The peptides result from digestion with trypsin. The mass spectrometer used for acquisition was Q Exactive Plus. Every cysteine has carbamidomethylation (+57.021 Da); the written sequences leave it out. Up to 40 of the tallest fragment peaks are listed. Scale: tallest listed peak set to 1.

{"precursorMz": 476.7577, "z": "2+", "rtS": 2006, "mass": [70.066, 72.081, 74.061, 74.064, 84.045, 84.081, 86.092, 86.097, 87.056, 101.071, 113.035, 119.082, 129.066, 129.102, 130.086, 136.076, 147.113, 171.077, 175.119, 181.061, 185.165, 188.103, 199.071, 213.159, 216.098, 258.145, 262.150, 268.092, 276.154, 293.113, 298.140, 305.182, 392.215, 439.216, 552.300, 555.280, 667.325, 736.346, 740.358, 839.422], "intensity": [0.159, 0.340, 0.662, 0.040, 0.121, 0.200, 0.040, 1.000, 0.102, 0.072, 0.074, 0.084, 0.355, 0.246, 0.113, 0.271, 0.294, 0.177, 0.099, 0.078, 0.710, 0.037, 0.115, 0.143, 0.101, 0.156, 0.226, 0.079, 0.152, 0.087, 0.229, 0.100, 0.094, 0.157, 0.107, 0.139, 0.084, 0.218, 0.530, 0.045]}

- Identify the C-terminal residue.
  K = lysine.

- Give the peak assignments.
  y(1)+ at 147.113, y(3)+ at 305.182, y(4)+ at 392.215, y(5)+ at 555.280, y(7)+ at 740.358, y(8)+ at 839.422, b(2)+ at 213.159, y(1)-H2O+ at 129.102, y(1)-NH3+ at 130.086, a(2)+ at 185.165, imm. V at 72.081, imm. T at 74.061, imm. Q-NH3 at 84.045, imm. K-NH3 at 84.081, imm. L/I at 86.097, imm. Q at 101.071, imm. Y at 136.076

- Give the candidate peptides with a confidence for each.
    LVGQYSTGK, 0.99

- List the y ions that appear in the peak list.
  y1, y3, y4, y5, y7 and y8.